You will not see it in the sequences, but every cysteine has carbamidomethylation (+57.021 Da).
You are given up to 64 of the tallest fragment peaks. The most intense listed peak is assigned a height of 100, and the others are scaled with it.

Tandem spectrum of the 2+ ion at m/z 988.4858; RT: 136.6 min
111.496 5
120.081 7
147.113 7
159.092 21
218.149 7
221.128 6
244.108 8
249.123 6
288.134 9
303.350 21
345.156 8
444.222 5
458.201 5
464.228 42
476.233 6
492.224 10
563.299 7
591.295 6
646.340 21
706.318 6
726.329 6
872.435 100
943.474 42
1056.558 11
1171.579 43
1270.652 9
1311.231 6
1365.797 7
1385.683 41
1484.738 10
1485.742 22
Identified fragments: 120.081: F immonium; 147.113: y1; 159.092: W immonium; 218.149: y2; 221.128: a2; 244.108: internal GW; 249.123: b2; 288.134: b3-H2O; 345.156: internal TGW; 444.222: internal TGWV; 458.201: internal GWVD; 464.228: a4; 476.233: y4; 492.224: b4; 563.299: a5; 591.295: b5; 646.340: y6; 706.318: b6; 872.435: y8; 943.474: y9; 1056.558: y10; 1171.579: y11; 1270.652: y12; 1385.683: y13; 1484.738: y14
Best hit: FTGWVDVDLAPEGIEEAK
ID confidence: 99%
Alternative assignments: nothing close
Theoretical neutral mass: 1974.9575 Da
Precursor mass error: -0.2 ppm
Matched intensity: 87%
Bonds covered: 12 of 17
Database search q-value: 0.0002

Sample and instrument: This sample is of Nautilia sp. PV-1 origin. The study examines how hydrostatic pressure affects protein expression in a piezophilic, thermophilic, chemolithoautotrophic deep-sea vent bacterium. Cells were grown in a high-pressure continuous culture at high pressure (20 MPa) and low pressure, and in low-pressure batch culture, and compared by label-free spectral-counting proteomics with two biological and two technical replicates. Sample conditions: strain: PV-1; material: cells; genome: NZ_CP026530. Proteins were digested with trypsin. Measurements were performed with Q Exactive HF as the instrument.